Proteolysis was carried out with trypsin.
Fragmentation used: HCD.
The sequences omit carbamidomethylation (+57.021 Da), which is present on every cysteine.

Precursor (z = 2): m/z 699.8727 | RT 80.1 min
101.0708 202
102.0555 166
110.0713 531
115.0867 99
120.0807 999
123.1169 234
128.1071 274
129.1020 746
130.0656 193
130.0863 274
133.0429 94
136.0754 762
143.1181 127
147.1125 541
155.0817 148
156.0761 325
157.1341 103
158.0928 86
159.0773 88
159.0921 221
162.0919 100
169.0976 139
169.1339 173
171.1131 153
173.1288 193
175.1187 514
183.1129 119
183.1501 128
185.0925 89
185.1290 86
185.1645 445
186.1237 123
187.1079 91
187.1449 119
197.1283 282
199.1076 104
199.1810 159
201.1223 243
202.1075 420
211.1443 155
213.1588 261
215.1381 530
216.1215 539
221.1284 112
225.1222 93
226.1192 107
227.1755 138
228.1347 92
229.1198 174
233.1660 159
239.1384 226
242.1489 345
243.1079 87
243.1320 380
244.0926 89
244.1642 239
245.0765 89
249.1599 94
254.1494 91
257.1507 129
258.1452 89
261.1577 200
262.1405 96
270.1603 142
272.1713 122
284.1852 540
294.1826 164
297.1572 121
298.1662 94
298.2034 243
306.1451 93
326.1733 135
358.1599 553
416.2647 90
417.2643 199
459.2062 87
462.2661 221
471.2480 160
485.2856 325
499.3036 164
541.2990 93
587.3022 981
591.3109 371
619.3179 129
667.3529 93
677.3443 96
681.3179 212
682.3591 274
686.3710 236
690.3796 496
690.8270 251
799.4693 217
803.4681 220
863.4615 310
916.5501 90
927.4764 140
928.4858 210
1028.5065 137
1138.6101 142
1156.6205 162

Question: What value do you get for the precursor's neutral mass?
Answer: In daltons, 1397.731, from (m/z − 1.00728) × 2.

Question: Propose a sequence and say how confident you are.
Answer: IEDLELVPVES(+27.99)K (strong)

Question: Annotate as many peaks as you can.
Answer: immonium E = 102.0555, y1-H2O = 129.1020, y1-NH3 = 130.0863, y1 = 147.1125, a2 = 215.1381, b2-H2O = 225.1222, b2 = 243.1320, y2 = 262.1405, int(PVE) = 326.1733, b3 = 358.1599, b4 = 471.2480, y5 = 587.3022, y6 = 686.3710, y7 = 799.4693, y8 = 928.4858, y10-H2O = 1138.6101, y10 = 1156.6205

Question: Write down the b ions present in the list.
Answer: b2, b3 and b4.